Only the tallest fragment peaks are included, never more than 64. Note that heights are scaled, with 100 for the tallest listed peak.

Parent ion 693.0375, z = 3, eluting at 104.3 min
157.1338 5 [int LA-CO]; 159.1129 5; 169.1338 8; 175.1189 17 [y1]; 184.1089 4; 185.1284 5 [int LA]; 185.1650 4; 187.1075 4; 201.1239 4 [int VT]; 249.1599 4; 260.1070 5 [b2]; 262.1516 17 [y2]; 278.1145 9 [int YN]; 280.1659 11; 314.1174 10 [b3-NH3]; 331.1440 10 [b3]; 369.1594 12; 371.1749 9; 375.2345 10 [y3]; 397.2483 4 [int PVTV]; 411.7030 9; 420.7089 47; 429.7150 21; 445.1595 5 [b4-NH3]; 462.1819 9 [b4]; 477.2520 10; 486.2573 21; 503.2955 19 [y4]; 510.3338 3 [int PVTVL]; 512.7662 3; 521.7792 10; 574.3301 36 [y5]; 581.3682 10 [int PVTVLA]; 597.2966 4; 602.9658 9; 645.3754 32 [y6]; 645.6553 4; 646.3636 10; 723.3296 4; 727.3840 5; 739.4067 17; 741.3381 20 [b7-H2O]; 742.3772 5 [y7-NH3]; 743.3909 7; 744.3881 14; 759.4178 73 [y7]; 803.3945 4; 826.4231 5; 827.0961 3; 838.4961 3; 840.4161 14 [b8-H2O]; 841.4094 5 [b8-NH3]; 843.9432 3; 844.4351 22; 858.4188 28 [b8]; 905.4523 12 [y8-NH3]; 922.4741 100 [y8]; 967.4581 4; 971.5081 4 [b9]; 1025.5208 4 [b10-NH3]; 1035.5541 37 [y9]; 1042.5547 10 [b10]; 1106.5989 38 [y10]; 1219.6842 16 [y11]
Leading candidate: QMAMPVTVLALYNAAQISR
ID confidence: 99%
Close rivals: n/a
Modified residues: none
Precursor mass error: +2.2 ppm
Backbone bonds with an ion: 14 of 18
Residues the ladder does not order: Q1-M2, P5-V8

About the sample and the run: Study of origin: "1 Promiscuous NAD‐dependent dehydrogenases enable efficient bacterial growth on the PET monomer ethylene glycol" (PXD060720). The sample was obtained from Paracoccus denitrificans SD1. The digesting enzyme was trypsin. Instrument = Orbitrap Exploris 480; fragmentation = HCD.